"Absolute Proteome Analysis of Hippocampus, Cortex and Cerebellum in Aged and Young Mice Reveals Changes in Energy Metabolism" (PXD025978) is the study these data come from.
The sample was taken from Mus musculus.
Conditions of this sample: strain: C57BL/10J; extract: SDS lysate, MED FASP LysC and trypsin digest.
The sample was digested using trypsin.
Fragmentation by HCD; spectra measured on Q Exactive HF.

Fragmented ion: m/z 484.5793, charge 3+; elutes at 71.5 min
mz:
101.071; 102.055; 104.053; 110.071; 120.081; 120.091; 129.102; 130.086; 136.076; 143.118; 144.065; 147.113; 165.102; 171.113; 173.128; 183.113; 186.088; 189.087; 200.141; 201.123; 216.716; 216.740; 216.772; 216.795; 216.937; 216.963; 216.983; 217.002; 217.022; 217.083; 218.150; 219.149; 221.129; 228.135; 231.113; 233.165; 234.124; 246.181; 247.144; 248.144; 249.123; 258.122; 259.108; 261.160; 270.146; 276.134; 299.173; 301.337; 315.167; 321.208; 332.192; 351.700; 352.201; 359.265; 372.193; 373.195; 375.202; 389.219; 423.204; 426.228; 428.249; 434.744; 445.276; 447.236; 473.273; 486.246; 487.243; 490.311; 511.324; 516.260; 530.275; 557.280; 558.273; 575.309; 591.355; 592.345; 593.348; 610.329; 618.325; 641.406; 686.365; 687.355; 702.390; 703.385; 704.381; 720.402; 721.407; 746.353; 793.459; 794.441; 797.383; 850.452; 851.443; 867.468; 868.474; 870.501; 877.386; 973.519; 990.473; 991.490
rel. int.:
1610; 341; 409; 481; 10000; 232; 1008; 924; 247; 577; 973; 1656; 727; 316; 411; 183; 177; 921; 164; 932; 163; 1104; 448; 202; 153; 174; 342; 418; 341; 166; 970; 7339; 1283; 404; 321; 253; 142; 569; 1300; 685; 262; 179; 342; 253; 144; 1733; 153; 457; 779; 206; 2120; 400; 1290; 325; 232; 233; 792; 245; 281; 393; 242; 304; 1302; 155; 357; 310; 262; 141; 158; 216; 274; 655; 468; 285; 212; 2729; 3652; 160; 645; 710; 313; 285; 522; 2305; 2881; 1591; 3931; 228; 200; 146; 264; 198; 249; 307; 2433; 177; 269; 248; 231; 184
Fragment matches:
102.055 immonium E
104.053 immonium M
129.102 y1-H2O
130.086 y1-NH3
147.113 y1
189.087 a2
217.083 b2
246.181 y2
351.700 y6-H2O++
359.265 y3
473.273 y4-NH3
490.311 y4
591.355 y5
618.325 y10++
702.390 y6-H2O
720.402 y6
Match: DTMRLDETMLVK
ID confidence: 90%
Monoisotopic mass: 1450.7160 Da | Precursor mass error: +0.1 ppm | Share of listed intensity explained: 13% | Bonds covered: 7 of 11 | Organism: Mus musculus | Order not fixed by the main ion series: D1-T2, M3-D6
Another precursor seems to contribute: VFQFLNAK (2+, m/z 483.77): y2 218.150, b2 247.144, y3 332.192, b3 375.202, y4 445.276, y5 592.345, y7 867.468